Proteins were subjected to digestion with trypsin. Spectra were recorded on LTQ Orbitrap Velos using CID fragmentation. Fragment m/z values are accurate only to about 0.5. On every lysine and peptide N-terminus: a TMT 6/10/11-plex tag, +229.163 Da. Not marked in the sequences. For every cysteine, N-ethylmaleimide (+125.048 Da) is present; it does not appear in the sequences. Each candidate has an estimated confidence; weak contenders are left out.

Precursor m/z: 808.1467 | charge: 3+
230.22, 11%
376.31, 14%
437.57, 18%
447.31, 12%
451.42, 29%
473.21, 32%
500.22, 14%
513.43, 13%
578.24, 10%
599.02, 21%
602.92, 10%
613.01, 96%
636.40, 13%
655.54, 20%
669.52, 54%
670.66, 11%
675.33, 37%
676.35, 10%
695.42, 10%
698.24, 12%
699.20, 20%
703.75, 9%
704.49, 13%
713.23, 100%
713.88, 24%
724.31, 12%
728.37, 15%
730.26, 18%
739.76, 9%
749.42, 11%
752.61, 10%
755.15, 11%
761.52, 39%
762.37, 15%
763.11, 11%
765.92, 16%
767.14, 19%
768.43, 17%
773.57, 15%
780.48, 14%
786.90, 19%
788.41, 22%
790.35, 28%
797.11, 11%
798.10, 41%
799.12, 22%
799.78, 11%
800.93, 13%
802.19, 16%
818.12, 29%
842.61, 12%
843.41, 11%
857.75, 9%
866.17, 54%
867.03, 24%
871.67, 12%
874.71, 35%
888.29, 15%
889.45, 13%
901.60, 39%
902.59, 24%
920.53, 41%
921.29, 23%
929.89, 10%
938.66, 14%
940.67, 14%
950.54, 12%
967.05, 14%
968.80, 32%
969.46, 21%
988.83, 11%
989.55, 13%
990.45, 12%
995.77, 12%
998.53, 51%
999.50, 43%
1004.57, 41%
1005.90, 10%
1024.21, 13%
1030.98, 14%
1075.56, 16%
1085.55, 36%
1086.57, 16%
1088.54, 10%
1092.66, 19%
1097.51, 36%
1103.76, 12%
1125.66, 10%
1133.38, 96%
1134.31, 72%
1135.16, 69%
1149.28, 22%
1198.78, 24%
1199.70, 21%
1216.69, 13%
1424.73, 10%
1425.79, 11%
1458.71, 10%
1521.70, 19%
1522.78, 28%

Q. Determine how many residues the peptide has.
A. Peptide length = 15 residues.

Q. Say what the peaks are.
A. y_1+ +K at 376.31; y_2+ +A at 447.31; y_3+ +C at 675.33; y_4+ +I at 788.41; y_7+ +SPL at 1085.55; y_8+ +L at 1198.78; y_13++ at 968.80; y_14++ +A at 1004.57; b_7++ at 613.01; b_8++ +L at 669.52; b_11++ +SPL at 818.12; b_12++ +I at 874.71; b_13++ +C at 988.83; b_14++ +A at 1024.21; b_4++ or y_5++ at 451.42; y_10++ or b_9++ at 713.23; y_11++ or b_10++ at 761.52; b_4+ or y_5+ at 901.60; y_6+ or b_5+ at 998.53; y_10+ or b_9+ at 1424.73; precursor-H2O+++ at 802.19; y_3+ isotope at 676.35; y_7+ isotope at 1086.57; y_8+ isotope at 1199.70

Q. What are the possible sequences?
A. WAGKPPELSPLICAK (very strong)

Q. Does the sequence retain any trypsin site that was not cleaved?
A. The peptide contains none.

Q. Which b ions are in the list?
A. b7, b8, b11, b12, b13 and b14.

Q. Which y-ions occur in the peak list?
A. y1, y2, y3, y4, y7, y8, y13 and y14.

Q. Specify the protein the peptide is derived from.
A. Zinc finger C3HC-type protein 1 (Zc3hc1, Q80YV2), residues 90 to 104.